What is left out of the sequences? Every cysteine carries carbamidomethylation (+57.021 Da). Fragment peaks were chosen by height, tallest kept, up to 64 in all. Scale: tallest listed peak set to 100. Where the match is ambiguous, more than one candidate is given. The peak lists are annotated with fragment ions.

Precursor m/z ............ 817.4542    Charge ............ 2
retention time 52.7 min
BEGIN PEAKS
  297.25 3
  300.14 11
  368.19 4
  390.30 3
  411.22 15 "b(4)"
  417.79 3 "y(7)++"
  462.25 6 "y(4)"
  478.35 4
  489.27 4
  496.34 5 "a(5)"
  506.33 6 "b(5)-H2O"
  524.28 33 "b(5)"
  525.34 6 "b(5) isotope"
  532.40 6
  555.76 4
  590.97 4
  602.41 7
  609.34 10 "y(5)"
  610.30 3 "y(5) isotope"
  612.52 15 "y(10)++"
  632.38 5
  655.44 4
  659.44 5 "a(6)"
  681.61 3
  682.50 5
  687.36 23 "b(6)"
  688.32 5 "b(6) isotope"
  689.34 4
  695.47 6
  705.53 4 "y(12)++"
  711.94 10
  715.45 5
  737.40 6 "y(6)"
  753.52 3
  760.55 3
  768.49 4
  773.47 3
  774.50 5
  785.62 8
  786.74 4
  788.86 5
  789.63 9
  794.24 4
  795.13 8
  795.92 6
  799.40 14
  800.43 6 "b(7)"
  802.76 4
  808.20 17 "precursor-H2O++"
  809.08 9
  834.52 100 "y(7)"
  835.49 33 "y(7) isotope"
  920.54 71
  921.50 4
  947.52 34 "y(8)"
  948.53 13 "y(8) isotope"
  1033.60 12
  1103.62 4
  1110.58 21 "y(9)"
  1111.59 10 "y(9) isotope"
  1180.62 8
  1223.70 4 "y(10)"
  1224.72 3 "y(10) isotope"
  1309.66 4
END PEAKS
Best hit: E[-18.0106]IGELYLPKFSISR
Reliability: 0.70
Not ruled out: EIGE[-18.0106]LYLPKFSISR, probability 0.20
Measured neutral mass: 1632.894 Da

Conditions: Sample details: run type: standard; material: synthetic tryptic peptide pool. Peptides were fragmented with CID and the spectra were recorded on Orbitrap Fusion ETD. Low-resolution MS/MS; allow 0.5 m/z on fragment masses. Material: synthetic peptides.